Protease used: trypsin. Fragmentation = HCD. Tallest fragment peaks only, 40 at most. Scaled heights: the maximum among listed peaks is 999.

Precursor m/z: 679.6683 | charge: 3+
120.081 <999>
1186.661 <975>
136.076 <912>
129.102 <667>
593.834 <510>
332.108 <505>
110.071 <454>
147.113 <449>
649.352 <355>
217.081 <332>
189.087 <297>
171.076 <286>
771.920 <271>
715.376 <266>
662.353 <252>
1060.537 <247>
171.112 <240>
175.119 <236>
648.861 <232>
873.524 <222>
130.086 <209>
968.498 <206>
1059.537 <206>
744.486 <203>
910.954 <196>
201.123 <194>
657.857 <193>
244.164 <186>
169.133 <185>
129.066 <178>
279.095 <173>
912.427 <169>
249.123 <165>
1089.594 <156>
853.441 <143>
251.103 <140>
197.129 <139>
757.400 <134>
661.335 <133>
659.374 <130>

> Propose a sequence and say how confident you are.
TDDYLDQPCLETINRIK
Match confidence: 99%

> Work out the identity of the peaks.
129.102: y1-H2O+; 130.086: y1-NH3+; 136.076: Imm-Y; 147.113: y1+; 189.087: a2+; 217.081: b2+; 251.103: int DY-CO; 279.095: int DY; 332.108: b3+; 593.834: y10++; 648.861: y11-H2O++; 649.352: y11-NH3++; 657.857: y11++; 715.376: y12++; 744.486: y6+; 771.920: y13++; 853.441: y14++; 873.524: y7+; 910.954: y15++; 1089.594: y9+; 1186.661: y10+

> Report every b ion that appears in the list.
b2 and b3.

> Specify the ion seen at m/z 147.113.
m/z 147.113, ion y1+, the last residue (K), charge 1+.

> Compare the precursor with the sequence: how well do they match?
That is an error of -2.6 ppm, since the calculated m/z is 679.6701.